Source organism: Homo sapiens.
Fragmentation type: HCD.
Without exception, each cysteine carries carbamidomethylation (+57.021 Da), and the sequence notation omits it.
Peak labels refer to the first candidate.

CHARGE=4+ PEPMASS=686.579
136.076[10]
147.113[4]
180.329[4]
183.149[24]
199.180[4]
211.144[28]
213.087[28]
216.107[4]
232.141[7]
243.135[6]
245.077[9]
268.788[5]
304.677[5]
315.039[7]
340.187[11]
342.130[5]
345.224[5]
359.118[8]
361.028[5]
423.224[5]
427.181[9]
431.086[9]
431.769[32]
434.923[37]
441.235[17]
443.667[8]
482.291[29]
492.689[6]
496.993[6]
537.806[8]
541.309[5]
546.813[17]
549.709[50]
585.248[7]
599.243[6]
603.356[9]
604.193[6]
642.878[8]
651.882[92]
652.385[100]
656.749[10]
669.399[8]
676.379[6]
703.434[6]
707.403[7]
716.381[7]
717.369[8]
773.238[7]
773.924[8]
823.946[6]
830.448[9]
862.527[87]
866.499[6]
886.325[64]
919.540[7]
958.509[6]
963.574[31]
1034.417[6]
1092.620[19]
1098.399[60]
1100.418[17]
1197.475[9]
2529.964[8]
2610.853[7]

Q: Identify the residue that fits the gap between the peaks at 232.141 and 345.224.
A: The step is 113.083; leucine or isoleucine (L/I) has residue mass 113.084 and matches it.

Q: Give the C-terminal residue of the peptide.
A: R, arginine.

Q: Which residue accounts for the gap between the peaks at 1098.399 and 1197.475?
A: The two peaks differ by 99.076; this matches valine (V), residue mass 99.068.

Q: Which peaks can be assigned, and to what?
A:
y2	232.14
y3	345.22
y6	652.39
y8	862.53
y8^2+	431.77
y9	963.57
y9^2+	482.29
y10	1092.62
y10^2+	546.81
y11^2+	603.36
y12^2+	651.88
y12^3+	434.92
y14^2+	773.92
b7	886.33
b7^2+	443.67
b9	1098.40
b9^2+	549.71
b10	1197.48
b10^2+	599.24
b11^2+	656.75
y10-H2O^2+	537.81
y12-H2O^2+	642.88
y13-H2O^2+	707.40
internal-PL-CO	183.15
internal-PL	211.14
internal-DP	213.09
internal-LE	243.14
internal-ED	245.08
internal-EPL	340.19
internal-DEP	342.13
internal-DPDV	427.18
internal-PLET	441.24

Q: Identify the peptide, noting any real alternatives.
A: LM(+15.99)EHEDDPDVDEPLETPLGHILGR - confident

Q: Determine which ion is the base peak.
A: The ion observed at m/z 652.385 is y6. It represents the last 6 residues (GHILGR), charge 1+.

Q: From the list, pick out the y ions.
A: y2, y3, y6, y8, y9, y10, y11, y12 and y14.

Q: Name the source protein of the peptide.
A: UBX domain-containing protein 1 (UBXN1, Q04323), residues 39 to 62.